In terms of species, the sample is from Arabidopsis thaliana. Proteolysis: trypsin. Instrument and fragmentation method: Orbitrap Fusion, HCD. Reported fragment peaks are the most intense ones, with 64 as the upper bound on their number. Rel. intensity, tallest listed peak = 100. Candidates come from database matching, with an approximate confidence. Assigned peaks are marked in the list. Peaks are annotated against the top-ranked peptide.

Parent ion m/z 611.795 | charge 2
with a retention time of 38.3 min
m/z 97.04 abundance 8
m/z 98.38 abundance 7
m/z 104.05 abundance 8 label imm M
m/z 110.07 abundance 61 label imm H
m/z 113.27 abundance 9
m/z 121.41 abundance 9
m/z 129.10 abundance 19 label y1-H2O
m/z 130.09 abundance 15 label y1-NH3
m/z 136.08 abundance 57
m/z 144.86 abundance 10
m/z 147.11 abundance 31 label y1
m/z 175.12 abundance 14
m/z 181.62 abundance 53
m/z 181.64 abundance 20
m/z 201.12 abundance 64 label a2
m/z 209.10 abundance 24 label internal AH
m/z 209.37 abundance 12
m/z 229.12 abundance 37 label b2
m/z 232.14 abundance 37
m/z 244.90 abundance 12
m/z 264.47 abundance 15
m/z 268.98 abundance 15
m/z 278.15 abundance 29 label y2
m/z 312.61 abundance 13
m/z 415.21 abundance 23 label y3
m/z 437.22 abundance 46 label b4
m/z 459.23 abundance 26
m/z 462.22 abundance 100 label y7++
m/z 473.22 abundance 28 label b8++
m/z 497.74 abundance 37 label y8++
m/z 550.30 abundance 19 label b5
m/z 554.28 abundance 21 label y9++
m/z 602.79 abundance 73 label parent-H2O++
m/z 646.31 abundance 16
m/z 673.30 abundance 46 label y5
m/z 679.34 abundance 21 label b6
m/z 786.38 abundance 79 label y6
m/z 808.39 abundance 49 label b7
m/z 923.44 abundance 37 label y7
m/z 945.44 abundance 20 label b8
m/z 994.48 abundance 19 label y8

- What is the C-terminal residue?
  Lysine, K.

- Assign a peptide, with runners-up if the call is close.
  DLAHIEEHMK - confident

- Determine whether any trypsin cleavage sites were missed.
  None present.

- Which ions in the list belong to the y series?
  y1, y2, y3, y5, y6, y7, y8 and y9.